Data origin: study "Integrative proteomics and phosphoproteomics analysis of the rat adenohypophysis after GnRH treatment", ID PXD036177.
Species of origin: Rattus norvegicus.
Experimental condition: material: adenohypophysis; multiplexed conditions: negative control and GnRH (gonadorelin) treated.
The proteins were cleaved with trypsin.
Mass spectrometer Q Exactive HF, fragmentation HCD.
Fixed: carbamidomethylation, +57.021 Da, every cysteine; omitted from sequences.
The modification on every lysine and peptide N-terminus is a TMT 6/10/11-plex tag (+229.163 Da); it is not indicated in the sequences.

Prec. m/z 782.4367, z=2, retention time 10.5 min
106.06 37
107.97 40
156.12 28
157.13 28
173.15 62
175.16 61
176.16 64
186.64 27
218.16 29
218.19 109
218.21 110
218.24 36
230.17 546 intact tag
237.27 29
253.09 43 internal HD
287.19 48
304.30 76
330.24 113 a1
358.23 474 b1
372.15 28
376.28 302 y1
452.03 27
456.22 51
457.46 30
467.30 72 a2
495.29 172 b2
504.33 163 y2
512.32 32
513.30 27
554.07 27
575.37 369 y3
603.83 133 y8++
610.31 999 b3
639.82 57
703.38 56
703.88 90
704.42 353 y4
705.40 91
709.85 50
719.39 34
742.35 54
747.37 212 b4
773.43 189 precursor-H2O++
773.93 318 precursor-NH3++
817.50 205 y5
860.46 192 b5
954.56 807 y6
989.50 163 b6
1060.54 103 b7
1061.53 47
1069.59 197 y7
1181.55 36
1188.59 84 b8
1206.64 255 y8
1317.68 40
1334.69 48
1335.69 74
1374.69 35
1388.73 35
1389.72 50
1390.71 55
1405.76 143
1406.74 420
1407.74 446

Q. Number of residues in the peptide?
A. Its length is 9 residues.

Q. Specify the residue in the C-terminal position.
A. That is lysine (K).

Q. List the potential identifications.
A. QHDHLEAQK - 0.99

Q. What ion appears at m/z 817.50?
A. mz=817.50; ion=y5; description=the last 5 residues (LEAQK), charge 1+

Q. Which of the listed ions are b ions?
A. b1, b2, b3, b4, b5, b6, b7 and b8.